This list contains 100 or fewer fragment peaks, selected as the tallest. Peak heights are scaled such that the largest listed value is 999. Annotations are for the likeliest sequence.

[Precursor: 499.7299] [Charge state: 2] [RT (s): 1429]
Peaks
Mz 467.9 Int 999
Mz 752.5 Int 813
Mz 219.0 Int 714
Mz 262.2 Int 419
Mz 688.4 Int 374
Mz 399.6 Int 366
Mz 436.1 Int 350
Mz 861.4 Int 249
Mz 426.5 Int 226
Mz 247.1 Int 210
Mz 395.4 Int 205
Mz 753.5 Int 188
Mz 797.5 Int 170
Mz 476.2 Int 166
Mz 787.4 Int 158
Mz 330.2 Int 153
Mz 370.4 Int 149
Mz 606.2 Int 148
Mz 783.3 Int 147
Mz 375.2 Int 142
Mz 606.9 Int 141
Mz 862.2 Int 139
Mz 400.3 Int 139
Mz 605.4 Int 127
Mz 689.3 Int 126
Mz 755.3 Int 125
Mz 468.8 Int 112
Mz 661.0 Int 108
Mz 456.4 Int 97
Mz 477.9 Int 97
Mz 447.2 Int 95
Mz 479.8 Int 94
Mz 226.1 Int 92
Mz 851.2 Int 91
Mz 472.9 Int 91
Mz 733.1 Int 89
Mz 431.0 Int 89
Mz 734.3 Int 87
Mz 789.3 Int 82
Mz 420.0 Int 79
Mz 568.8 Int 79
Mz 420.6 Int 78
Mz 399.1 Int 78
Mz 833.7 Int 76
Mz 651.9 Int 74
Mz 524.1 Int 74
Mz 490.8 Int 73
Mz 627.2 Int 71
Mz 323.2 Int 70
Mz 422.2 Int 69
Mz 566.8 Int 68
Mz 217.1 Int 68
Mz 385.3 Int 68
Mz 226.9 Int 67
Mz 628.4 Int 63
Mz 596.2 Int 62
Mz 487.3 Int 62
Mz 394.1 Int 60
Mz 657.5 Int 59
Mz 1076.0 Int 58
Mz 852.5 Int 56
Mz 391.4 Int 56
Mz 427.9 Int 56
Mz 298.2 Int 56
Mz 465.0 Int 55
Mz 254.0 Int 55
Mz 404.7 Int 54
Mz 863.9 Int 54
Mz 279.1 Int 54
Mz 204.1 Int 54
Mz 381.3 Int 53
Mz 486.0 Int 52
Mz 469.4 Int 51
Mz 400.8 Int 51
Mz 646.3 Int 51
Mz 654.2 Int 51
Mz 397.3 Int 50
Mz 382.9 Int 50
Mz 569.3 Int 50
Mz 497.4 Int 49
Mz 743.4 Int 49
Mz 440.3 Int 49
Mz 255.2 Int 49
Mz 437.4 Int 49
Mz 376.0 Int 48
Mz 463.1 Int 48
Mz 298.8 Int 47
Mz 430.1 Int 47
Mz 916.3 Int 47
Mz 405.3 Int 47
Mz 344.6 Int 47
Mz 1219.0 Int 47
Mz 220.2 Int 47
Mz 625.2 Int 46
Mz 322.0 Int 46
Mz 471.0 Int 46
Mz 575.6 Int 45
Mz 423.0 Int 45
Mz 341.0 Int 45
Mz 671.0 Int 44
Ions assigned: 262.2 = y2, 375.2 = y3, 476.2 = y4, 605.4 = y5, 752.5 = y6, 851.2 = y7, 426.5 = y7(2+), 247.1 = b2, 394.1 = b3, 606.2 = b5-18, 219.0 = a2, 753.5 = y6 iso1
Possible sequences:
  M(ox)VM(ox)ETIDK | 0.99
Modified residues: oxidation on M1 and oxidation on M3
Chemical formula: C40H71N9O16S2
Calculated mass: 997.4460 Da
Mass error: -0.8 ppm
Order not shown by the fragments: D7-K8

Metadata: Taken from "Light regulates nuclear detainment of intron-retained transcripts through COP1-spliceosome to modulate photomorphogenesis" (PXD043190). The sample was taken from Arabidopsis thaliana. Experimental condition: genotype: DCS5 overexpression (YFP tag); treatment: immunoprecipitation bait DCS5 (YFP tag). Proteolysis was carried out with trypsin. Run on Orbitrap Fusion, fragmented with HCD. Fragment masses are of low resolution, good to about 0.5 m/z.